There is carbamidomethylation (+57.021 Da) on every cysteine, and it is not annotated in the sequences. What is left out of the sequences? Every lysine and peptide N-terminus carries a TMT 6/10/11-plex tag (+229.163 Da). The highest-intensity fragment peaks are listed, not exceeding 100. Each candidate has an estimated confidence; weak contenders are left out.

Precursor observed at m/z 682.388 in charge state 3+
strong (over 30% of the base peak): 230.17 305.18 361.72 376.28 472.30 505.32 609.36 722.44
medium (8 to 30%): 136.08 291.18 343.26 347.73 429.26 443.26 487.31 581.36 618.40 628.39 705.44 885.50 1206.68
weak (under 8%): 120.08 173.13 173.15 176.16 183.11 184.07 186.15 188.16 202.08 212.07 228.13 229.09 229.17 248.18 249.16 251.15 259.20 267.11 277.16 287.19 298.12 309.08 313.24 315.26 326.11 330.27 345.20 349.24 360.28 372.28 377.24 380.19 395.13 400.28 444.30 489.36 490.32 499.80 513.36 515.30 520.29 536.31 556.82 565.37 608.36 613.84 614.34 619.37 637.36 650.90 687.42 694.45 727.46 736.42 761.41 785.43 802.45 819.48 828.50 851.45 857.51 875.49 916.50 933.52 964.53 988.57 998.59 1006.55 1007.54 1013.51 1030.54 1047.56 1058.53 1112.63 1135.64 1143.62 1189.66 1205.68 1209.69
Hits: {"LEHLYLNNNSIEK": 0.99}
PTMs: only the fixed ones | Monoisotopic mass: 2044.1359 Da | Backbone bonds with an ion: 12 of 12 | Protein: Prolargin (Prelp, Q9JK53) | Residues: 309-321 | Neutral mass: 2044.142 Da | Residues the ladder does not order: none
Explained peaks: 376.28 y1, 505.32 y2, 618.40 y3, 705.44 y4, 819.48 y5, 933.52 y6, 1047.56 y7, 343.26 b1, 472.30 b2, 609.36 b3, 305.18 b3 2+, 722.44 b4, 361.72 b4 2+, 885.50 b5, 443.26 b5 2+, 998.59 b6, 499.80 b6 2+, 1112.63 b7, 556.82 b7 2+, 613.84 b8 2+, 487.31 y2-H2O, 687.42 y4-H2O, 802.45 y5-NH3, 916.50 y6-NH3, 1030.54 y7-NH3, 1143.62 y8-NH3, 315.26 a1, 444.30 a2, 581.36 a3, 694.45 a4, 857.51 a5, 184.07 int(NS-H2O), 202.08 int(NS), 228.13 int(LN), 229.09 int(NN), 249.16 int(LY-CO), 251.15 int(HL), 267.11 int(EH), 277.16 int(LY), 380.19 int(EHL), 136.08 immonium Y, 230.17 intact tag, 614.34 b8 2+ 13C
Probable co-eluting peptide: GLLDVTCK, charge 2, m/z 682.41; its peaks: 400.28 b2, 513.36 b3, 536.31 y2, 628.39 b4, 637.36 y3, 727.46 b5, 736.42 y4, 828.50 b6, 851.45 y5, 964.53 y6

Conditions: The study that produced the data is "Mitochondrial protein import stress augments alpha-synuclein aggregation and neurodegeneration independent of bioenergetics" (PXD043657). In terms of species, the sample is from Mus musculus. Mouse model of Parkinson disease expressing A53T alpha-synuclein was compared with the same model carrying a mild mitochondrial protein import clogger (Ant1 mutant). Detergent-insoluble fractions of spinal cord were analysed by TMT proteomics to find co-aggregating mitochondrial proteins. Recorded for this sample: material: spinal cord, Triton X-100 insoluble fraction; extract: 0.5% Triton X-100 insoluble fraction. Digestion enzyme: trypsin. The data come from Orbitrap Fusion Lumos.